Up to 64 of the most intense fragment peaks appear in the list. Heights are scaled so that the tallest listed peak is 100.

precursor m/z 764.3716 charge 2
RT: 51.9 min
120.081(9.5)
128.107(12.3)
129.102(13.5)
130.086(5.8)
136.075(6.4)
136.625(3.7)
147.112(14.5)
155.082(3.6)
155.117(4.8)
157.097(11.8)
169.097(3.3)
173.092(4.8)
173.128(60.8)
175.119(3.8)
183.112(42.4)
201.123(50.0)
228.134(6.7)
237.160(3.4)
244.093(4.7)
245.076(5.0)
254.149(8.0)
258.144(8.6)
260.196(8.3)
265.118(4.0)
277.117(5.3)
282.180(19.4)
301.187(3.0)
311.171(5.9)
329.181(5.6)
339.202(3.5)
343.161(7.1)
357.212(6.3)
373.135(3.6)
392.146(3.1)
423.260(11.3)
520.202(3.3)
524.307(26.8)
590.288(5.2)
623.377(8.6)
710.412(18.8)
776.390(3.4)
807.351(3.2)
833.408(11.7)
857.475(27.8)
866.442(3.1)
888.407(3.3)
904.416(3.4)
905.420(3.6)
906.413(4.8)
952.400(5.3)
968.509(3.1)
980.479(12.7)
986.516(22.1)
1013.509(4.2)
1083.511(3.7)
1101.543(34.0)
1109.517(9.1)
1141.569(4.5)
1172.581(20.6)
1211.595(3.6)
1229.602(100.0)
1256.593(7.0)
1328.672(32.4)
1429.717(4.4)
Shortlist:
1. ATVFEFGSVAATGDR: fairly high, 90%
Modifications: none | Molecular formula: C67H102N18O23 | Mass error: -5.2 ppm | Cleavages seen: 8 of 14 | Order taken from the database: A1-T2, S8-V9, A10-D14
Marked peaks: immonium F 120.08, b2-H2O 155.08, b2 173.09, y1 175.12, b3-H2O 254.15, y6 590.29, y8 776.39, y9 833.41, y10 980.48, y11 1109.52, y12 1256.59
Further peaks fit a co-eluting peptide: VTVGADEFSVTYIK, charge 2, m/z 764.90; its peaks: y1 147.11, b2 201.12, y2 260.20, b4 357.21, y3 423.26, y4 524.31, y5 623.38, y6 710.41, y7 857.48, b9 906.41, y8 986.52, y9 1101.54, y10 1172.58, y11 1229.60, y12 1328.67, y13 1429.72

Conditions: Sample conditions: organism: Brassica napus; material: rapeseed protein isolate; extract: alkaline extraction, acid precipitation, soluble at pH 7.2, ultrafiltration 3 kDa. Digest: trypsin. Fragmentation: HCD; instrument: Orbitrap Exploris 480.